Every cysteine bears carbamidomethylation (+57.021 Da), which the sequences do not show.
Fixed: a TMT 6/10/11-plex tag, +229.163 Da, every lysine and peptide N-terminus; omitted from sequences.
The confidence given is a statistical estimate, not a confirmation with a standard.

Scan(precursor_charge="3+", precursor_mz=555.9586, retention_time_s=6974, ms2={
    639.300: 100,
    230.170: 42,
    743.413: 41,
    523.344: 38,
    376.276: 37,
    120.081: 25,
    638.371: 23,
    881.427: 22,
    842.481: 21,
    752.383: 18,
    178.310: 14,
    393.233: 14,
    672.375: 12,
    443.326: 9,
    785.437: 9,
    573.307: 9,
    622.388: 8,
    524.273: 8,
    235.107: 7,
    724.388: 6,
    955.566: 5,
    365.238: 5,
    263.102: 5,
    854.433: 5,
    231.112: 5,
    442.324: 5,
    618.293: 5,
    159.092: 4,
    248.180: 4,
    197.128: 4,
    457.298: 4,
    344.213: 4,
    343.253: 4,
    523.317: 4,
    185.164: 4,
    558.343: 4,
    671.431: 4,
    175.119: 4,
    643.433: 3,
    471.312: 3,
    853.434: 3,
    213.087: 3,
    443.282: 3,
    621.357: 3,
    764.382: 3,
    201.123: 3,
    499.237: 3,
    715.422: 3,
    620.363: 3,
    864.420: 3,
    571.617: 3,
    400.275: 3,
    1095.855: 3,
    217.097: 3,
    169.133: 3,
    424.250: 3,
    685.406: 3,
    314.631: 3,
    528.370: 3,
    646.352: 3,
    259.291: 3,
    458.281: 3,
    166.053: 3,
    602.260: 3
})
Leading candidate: YMDIEFDFK - 0.99
PTMs: only the fixed ones | Chemical formula: C73[13C]8H118N12[15N]2O21S | Theoretical neutral mass: 1664.8526 Da | Matched intensity: 59% | Bonds covered: 8 of 8 | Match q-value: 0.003 | Measured neutral mass: 1664.854 Da
Ions assigned:
| m/z | ion |
|---|---|
| 376.276 | y1 |
| 523.344 | y2 |
| 638.371 | y3 |
| 785.437 | y4 |
| 393.233 | b1 |
| 524.273 | b2 |
| 639.300 | b3 |
| 752.383 | b4 |
| 881.427 | b5 |
| 620.363 | y3-H2O |
| 365.238 | a1 |
| 724.388 | a4 |
| 853.434 | a5 |
| 235.107 | int(FD-CO) |
| 263.102 | int(FD) |
| 120.081 | F immonium |
| 230.170 | tag ion |

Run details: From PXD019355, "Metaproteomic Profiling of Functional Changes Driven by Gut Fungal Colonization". Organism: Mus musculus. Sample conditions: material: jejunal tissue. Cleavage enzyme: trypsin. Instrument: Orbitrap Fusion Lumos; fragmentation: HCD.